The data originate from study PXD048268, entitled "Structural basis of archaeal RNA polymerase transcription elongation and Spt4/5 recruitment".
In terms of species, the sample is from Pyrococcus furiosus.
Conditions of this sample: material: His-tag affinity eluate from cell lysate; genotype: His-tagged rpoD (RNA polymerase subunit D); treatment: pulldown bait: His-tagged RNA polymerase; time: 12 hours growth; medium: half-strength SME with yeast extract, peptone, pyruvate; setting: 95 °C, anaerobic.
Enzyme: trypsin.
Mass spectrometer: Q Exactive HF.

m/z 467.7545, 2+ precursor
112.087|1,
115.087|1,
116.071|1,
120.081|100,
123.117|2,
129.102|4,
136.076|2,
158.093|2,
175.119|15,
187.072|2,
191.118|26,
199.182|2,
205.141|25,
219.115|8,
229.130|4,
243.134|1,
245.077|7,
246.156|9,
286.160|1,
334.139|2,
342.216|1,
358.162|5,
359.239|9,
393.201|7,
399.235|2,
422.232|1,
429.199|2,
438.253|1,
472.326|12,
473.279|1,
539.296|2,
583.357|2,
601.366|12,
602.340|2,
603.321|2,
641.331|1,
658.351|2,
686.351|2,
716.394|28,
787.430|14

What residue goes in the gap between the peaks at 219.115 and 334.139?
The observed gap, 115.024, agrees with the residue mass of aspartate (D), 115.027.

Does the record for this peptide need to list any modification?
None.

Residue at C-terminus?
Arginine, symbol R.

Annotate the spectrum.
120.081 = immonium F | 716.394 = y6 | 191.118 = a2 | 175.119 = y1 | 787.430 = y7 | 601.366 = y5 | 472.326 = y4 | 246.156 = y2 | 359.239 = y3 | 219.115 = b2 | 245.077 = internal DE | 358.162 = internal DEL | 229.130 = y2-NH3 | 429.199 = internal ADEL | 334.139 = b3 | 158.093 = y1-NH3 | 583.357 = y5-H2O | 187.072 = internal AD | 342.216 = y3-NH3 | 243.134 = internal EL | 112.087 = immonium R-NH3

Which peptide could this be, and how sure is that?
1. FADELIAR | very strong

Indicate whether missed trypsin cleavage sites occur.
None were missed.

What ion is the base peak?
Ion immonium F is the peak at m/z 120.081: the immonium ion of phenylalanine.